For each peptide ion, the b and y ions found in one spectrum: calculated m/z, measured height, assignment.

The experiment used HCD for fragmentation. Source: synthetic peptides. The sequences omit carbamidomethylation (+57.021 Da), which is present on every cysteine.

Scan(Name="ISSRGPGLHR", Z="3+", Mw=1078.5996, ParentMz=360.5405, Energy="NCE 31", mz=[156.593, 175.119, 201.123, 290.172, 312.178, 318.682, 425.262, 440.249, 444.257, 482.283, 483.765, 579.336, 636.358, 655.352], intensity=[1, 12, 1, 1, 2, 1, 1, 13, 1, 1, 100, 3, 8, 4], ann=["y2++", "y1", "b2", "y5++", "y2", "y6++", "y3", "y8++", "b4", "y4", "y9++", "y5", "y6", "b7"])

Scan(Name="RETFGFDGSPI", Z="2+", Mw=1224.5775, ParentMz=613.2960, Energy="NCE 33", mz=[132.102, 229.155, 286.151, 296.148, 316.187, 369.682, 387.199, 427.196, 455.706, 499.222, 534.267, 547.749, 591.289, 738.357, 853.384, 910.405, 997.437], intensity=[1, 100, 1, 1, 2, 1, 1, 1, 1, 1, 2, 1, 4, 4, 10, 6, 30], ann=["y1", "y2", "b2", "b5++", "y3", "b6++", "b3", "b7++", "b8++", "b9++", "b4", "b10++", "b5", "b6", "b7", "b8", "b9"])

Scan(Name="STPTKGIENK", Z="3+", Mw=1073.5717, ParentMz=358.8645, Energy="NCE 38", mz=[147.113, 189.087, 258.145, 261.156, 390.198, 560.304, 688.399], intensity=[100, 22, 9, 26, 7, 46, 14], ann=["y1", "b2", "b5++", "y2", "y3", "y5", "y6"])

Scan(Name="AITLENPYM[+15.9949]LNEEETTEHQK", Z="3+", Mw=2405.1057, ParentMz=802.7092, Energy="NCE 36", mz=[147.113, 185.128, 275.171, 286.176, 412.230, 541.273, 642.321, 743.368, 834.365, 872.411, 882.891, 1001.453, 1130.496, 1130.507, 1244.539, 1357.623, 1504.658, 1667.722], intensity=[18, 100, 18, 54, 61, 18, 29, 37, 9, 31, 25, 39, 27, 27, 40, 44, 9, 7], ann=["y1", "b2", "y2", "b3", "y3", "y4", "y5", "y6", "y13++", "y7", "y14++", "y8", "y9", "b19++", "y10", "y11", "y12", "y13"])

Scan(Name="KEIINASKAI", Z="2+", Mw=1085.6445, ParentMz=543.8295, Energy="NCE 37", mz=[132.102, 203.139, 258.145, 331.234, 371.229, 418.266, 484.313, 603.346, 669.393, 716.430, 756.425], intensity=[93, 68, 58, 90, 100, 31, 55, 41, 56, 45, 72], ann=["y1", "y2", "b2", "y3", "b3", "y4", "b4", "y6", "b6", "y7", "b7"])

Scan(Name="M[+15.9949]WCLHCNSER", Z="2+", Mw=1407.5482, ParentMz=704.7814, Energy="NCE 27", mz=[175.119, 334.122, 391.194, 401.667, 494.153, 505.237, 538.224, 631.264, 665.267, 744.296, 802.326, 915.410, 1075.441], intensity=[32, 26, 18, 17, 42, 16, 62, 31, 73, 31, 100, 49, 74], ann=["y1", "b2", "y3", "y6++", "b3", "y4", "y8++", "y9++", "y5", "b5", "y6", "y7", "y8"])

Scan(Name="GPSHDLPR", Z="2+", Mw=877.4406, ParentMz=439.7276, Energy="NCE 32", mz=[155.081, 175.119, 242.114, 272.172, 319.174, 362.690, 379.172, 385.256, 411.217, 494.199, 500.283, 607.283, 637.342, 704.336, 724.374], intensity=[33, 18, 6, 29, 92, 24, 5, 74, 31, 11, 78, 10, 53, 1, 100], ann=["b2", "y1", "b3", "y2", "y5++", "y6++", "b4", "y3", "y7++", "b5", "y4", "b6", "y5", "b7", "y6"])

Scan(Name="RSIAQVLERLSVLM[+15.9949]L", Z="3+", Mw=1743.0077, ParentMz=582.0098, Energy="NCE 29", mz=[132.102, 278.664, 279.137, 328.198, 357.224, 384.740, 392.221, 428.262, 491.290, 527.312, 556.320, 583.854, 627.370, 655.389, 676.904, 733.446, 768.473, 806.964, 847.507, 897.515, 976.550, 1089.634], intensity=[8, 1, 18, 1, 1, 1, 4, 2, 1, 3, 5, 2, 13, 5, 64, 100, 1, 32, 1, 1, 1, 1], ann=["y1", "b5++", "y2", "b6++", "b3", "b7++", "y3", "b4", "y4", "b9++", "b5", "b10++", "b11++", "b6", "b12++", "b13++", "b7", "b14++", "y7", "b8", "y8", "y9"])

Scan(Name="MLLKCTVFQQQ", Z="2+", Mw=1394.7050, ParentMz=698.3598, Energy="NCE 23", mz=[147.076, 245.132, 275.135, 358.216, 403.194, 486.311, 497.267, 550.262, 561.296, 576.298, 625.325, 646.341, 649.330, 747.389, 846.458, 910.409, 993.526, 1038.504, 1121.585, 1151.588, 1249.643], intensity=[63, 52, 69, 15, 21, 4, 3, 53, 16, 10, 34, 10, 7, 16, 100, 11, 58, 24, 63, 27, 34], ann=["y1", "b2", "y2", "b3", "y3", "b4", "b8++", "y4", "b9++", "y9++", "b10++", "b5", "y5", "b6", "b7", "y7", "b8", "y8", "b9", "y9", "b10"])

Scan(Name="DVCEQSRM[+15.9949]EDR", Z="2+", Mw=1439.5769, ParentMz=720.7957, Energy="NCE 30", mz=[175.119, 215.103, 290.146, 375.133, 469.211, 663.282, 875.368, 1151.446, 1266.473], intensity=[61, 6, 58, 7, 5, 100, 5, 26, 34], ann=["y1", "b2", "y2", "b3", "y7++", "y10++", "b7", "b9", "b10"])